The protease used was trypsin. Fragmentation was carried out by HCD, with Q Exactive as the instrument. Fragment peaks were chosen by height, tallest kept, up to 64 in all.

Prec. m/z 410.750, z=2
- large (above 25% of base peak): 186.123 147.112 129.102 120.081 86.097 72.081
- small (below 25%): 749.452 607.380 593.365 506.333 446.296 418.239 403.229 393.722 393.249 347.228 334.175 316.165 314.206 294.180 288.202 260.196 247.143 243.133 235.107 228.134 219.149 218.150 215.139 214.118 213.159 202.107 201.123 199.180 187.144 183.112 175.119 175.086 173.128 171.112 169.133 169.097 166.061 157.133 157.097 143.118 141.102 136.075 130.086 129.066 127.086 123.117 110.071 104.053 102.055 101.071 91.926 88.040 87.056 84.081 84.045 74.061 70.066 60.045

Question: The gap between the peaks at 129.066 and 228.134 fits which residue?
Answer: Observed 99.068, residue mass 99.068, matched to valine (V).

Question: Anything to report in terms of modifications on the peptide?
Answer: No modifications to list.

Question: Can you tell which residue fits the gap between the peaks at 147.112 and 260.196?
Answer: The difference is 113.084, which corresponds to leucine or isoleucine (L/I), residue mass 113.084.

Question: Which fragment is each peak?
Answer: y1 +K = 147.112, y2 +I = 260.196, y3 +S = 347.228, y4 +V = 446.296, y5 +F = 593.365, y7 +GV = 749.452, b2 +AG = 129.066, b3 +V = 228.134, y1-H2O = 129.102, y1-NH3 = 130.086, y4-NH3^2 = 215.139, a2 = 101.071, GV internal = 157.097, SI-CO internal = 173.128, SI-H2O internal = 183.112, SI internal = 201.123, VF-CO internal = 219.149, VF internal = 247.143, FVS-H2O internal = 316.165, FVS internal = 334.175, imm S = 60.045, imm V = 72.081, imm K-NH3 = 84.081, imm L/I = 86.097, imm F = 120.081

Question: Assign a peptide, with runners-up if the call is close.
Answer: AGVFVSIK
Posterior probability: 0.99